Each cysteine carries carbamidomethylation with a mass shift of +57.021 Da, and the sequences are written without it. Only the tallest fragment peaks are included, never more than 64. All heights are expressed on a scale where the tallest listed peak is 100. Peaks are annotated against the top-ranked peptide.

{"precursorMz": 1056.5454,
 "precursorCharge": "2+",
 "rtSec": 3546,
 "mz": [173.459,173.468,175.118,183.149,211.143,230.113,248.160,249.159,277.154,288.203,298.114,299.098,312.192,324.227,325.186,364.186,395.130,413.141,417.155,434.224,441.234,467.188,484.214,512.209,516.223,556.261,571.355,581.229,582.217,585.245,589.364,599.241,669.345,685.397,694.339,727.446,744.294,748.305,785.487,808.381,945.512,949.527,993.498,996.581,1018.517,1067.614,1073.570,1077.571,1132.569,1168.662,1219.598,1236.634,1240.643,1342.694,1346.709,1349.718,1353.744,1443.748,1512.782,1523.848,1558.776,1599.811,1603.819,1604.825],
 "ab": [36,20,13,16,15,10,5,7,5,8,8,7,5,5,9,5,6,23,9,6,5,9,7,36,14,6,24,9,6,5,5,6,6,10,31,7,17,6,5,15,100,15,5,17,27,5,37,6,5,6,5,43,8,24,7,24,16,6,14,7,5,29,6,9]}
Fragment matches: 694.339 y6; 1018.517 y9; 1342.694 y12; 183.149 a2; 211.143 b2; 808.381 y7; 1443.748 y13; 669.345 b6; 434.224 y4; 324.227 b3; 1132.569 y10; 248.160 y2; 1558.776 y14
Top hit: LPITEDTPLNPINPYGETK
How sure: 0.99
Next best: none
PTMs: none
Molecular formula: C95H150N22O32
Theoretical neutral mass: 2111.0787 Da
Precursor error: -1.1 ppm
Explained intensity: 19%
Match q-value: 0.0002
Precursor neutral mass: 2111.076 Da

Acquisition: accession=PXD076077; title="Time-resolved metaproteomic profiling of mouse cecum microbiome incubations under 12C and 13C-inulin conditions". Cleavage enzyme: trypsin. MS instrument: Orbitrap Fusion | fragmentation: HCD.